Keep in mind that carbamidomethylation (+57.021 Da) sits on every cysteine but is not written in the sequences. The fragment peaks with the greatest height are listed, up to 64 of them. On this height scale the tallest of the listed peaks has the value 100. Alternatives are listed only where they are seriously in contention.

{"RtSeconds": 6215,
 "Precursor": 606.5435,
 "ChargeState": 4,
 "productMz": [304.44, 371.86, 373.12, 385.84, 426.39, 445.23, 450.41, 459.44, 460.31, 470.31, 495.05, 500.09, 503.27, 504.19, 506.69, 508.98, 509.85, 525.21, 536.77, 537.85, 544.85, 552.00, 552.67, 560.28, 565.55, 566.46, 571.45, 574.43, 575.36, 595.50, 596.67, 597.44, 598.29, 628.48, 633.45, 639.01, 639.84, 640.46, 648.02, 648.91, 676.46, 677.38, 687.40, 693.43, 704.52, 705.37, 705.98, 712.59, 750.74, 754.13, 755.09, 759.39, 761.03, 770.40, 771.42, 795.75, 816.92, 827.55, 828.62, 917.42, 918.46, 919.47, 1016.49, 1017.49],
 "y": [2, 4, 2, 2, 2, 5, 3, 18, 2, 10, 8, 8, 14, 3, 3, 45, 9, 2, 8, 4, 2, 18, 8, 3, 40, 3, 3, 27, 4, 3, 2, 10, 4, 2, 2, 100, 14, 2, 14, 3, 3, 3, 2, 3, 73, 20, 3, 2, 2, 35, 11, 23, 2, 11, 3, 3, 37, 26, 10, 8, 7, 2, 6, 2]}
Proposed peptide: LHGDSPYFVMFGPDICGPGTKK (prob. 0.99)
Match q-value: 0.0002
Peaks accounted for: y10 2+ at 536.77, y11 2+ at 565.55, y13 2+ at 704.52, y13 3+ at 470.31, y14 2+ at 754.13, y14 3+ at 503.27, y15 2+ at 827.55, y15 3+ at 552.00, b7 at 770.40, b8 at 917.42, b8 2+ at 459.44, b9 at 1016.49, b9 2+ at 508.98, b10 2+ at 574.43, b11 2+ at 648.02, b12 2+ at 676.46, b7 isotope at 771.42, b9 isotope at 1017.49

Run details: Material from Magallana gigas was analysed. The sample: material: gill mitochondria; extract: phosphoprotein-enriched mitochondrial proteins. Protease used: trypsin. The spectra were recorded with CID fragmentation. Expect fragment mass errors of up to 0.5 m/z.